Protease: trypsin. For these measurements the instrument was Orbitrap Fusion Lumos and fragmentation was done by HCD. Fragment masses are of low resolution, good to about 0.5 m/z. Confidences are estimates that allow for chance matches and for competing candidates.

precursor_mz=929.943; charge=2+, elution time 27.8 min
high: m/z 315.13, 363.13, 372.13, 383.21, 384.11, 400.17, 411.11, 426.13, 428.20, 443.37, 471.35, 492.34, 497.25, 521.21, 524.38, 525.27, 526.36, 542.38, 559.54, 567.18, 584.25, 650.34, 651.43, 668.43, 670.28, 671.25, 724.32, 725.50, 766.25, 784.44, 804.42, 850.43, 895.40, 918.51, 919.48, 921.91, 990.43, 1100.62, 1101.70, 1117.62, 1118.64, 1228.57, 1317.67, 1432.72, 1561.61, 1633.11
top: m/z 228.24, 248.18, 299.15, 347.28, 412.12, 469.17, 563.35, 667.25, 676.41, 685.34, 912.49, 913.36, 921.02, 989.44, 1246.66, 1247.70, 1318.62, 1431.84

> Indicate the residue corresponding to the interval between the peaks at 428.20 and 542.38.
Here the gap is 114.18, a match for asparagine (N) with its residue mass of 114.04.

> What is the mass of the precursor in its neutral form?
1857.871 Da, found by subtracting 1.00728 from the m/z and multiplying the difference by 2.

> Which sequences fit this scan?
LNAENAEQANQLAEDTK
Posterior probability: 0.99
Competing matches: none

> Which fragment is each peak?
b2 at 228.24, y2 at 248.18, b3 at 299.15, y3 at 363.13, a4 at 400.17, b4-NH3 at 411.11, b4 at 428.20, y4 at 492.34, b5-H2O at 524.38, b5-NH3 at 525.27, b5 at 542.38, y10²⁺ at 559.54, y5 at 563.35, y6 at 676.41, b7-H2O at 724.32, y7 at 804.42, y8 at 918.51, y8 iso1 at 919.48, precursor-H2O²⁺ at 921.02, y9 at 989.44, y9 iso1 at 990.43, y10 at 1117.62, y10 iso1 at 1118.64, y11-H2O at 1228.57, y11 at 1246.66, y11 iso1 at 1247.70, y12 at 1317.67, y13 at 1431.84, y13 iso1 at 1432.72

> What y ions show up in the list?
y2, y3, y4, y5, y6, y7, y8, y9, y10, y11, y12 and y13.

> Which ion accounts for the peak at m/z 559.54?
Identity of m/z 559.54: y10²⁺ - the last 10 residues (QANQLAEDTK), charge 2+.

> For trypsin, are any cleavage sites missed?
No site was missed.

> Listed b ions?
b2, b3, b4 and b5.